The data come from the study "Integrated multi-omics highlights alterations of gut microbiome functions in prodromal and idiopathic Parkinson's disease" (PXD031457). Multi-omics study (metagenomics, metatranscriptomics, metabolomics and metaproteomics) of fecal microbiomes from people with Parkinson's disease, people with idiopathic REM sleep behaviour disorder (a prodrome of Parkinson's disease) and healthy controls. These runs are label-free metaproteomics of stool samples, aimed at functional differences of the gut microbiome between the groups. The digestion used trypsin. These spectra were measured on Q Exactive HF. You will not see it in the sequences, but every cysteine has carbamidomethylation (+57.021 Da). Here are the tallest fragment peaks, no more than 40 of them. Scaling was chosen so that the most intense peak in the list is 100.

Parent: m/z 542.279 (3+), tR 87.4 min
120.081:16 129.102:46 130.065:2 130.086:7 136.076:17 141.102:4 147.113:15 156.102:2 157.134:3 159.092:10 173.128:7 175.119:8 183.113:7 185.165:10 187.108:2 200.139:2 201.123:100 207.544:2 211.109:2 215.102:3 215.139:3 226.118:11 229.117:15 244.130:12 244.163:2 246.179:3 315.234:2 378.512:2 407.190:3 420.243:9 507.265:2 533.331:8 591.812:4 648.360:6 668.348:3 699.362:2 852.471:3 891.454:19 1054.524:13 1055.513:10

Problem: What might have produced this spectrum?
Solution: DLVDKYGWDISSVK, 99%

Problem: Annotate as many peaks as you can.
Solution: 201.123: a2, 129.102: y1-H2O, 891.454: y8, 136.076: imm(Y), 229.117: b2, 147.113: y1, 1054.524: y9, 244.130: int(DK), 159.092: imm(W), 420.243: y4, 533.331: y5, 130.086: y1-NH3, 648.360: y6, 591.812: y10++, 246.179: y2, 407.190: int(DKY), 215.102: int(VD), 187.108: int(SV), 211.109: b2-H2O

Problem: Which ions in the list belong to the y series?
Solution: y1, y2, y4, y5, y6, y8, y9 and y10.

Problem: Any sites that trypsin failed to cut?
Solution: 1, C-terminal to K5.